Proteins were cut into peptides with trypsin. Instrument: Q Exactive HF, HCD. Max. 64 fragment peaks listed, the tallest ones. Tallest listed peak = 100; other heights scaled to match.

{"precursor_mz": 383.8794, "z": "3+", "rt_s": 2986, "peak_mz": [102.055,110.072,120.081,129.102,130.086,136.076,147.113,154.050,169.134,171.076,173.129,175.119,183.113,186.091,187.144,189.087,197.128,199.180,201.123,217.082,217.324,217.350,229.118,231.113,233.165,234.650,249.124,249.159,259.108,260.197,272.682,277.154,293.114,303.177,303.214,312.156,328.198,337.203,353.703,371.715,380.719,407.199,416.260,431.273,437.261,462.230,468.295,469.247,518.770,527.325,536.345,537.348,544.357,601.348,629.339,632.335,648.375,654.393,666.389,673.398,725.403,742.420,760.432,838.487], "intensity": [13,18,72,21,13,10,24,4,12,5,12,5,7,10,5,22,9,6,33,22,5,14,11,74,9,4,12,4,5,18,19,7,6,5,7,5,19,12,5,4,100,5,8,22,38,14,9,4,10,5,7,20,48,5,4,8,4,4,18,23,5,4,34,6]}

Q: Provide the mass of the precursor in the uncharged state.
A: M = (m/z − 1.00728) × 3 = 1148.616 Da.

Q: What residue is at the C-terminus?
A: Lysine (K).

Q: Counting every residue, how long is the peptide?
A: Number of residues: 9.

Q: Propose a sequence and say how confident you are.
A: EFLSELQRK
ID confidence: secure, 99%

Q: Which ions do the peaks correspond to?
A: y6++ = 380.719, imm F = 120.081, y4 = 544.357, y7++ = 437.261, y6 = 760.432, int(LS) = 201.123, y1 = 147.113, y5 = 673.398, y3 = 431.273, int(SE-CO) = 189.087, int(SE) = 217.082, y1-H2O = 129.102, y5-H2O++ = 328.198, y4++ = 272.682, y1-NH3 = 130.086, a1 = 102.055, y5++ = 337.203, int(LS-CO) = 173.129, a2 = 249.124, int(LS-H2O) = 183.113, y2 = 303.214, b2-H2O = 259.108, y4-NH3 = 527.325, y6-H2O++ = 371.715, y6-H2O = 742.420

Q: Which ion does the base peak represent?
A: That peak, m/z 380.719, is y6++: the last 6 residues (SELQRK), charge 2+.

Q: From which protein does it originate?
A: Septin-8 (Septin8, Q8CHH9), residues 332 to 340.

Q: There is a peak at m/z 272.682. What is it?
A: That's y4++ at m/z 272.682, in other words the last 4 residues (LQRK), charge 2+.